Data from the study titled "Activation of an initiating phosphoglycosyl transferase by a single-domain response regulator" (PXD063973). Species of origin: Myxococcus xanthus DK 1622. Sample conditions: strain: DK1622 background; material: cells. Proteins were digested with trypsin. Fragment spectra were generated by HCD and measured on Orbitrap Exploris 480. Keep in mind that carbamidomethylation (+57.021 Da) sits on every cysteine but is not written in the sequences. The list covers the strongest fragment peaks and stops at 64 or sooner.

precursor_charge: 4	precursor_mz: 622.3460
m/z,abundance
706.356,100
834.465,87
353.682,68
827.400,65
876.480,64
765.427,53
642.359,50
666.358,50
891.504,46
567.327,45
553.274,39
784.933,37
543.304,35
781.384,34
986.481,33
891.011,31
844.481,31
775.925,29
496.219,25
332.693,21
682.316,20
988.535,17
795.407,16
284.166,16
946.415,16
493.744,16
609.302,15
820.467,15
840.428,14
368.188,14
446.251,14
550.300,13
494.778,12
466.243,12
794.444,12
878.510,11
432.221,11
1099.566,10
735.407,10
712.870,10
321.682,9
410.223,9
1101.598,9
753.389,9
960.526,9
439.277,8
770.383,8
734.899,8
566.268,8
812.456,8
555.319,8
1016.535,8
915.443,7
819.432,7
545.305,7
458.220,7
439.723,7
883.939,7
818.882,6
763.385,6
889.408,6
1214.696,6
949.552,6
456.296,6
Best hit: KAPAAQPAPGVRPEPTVLPLSSM(ox)R - highly likely
PTMs: oxidation on M23
Molecular formula: C109H184N32O32S
Matched intensity: 54%
Protein: Acetyltransferase component of pyruvate dehydrogenase complex (pdhC, Q1D8Y6)
Protein positions: 291-314
Peak annotations: [(706.36, "y6"), (834.47, "b17²⁺"), (353.68, "y6²⁺"), (876.48, "y16²⁺"), (642.36, "y6-CH4SO"), (891.50, "b18²⁺ 13C"), (567.33, "b6"), (784.93, "b16²⁺"), (891.01, "b18²⁺"), (844.48, "y16-CH4SO²⁺"), (775.93, "b16-H2O²⁺"), (496.22, "y4"), (332.69, "b7²⁺"), (284.17, "b6²⁺"), (609.30, "y5"), (550.30, "b6-NH3"), (494.78, "b11²⁺"), (432.22, "y4-CH4SO"), (735.41, "b8"), (321.68, "y6-CH4SO²⁺"), (410.22, "y7²⁺"), (960.53, "y18²⁺"), (819.43, "y7"), (545.31, "y5-CH4SO")]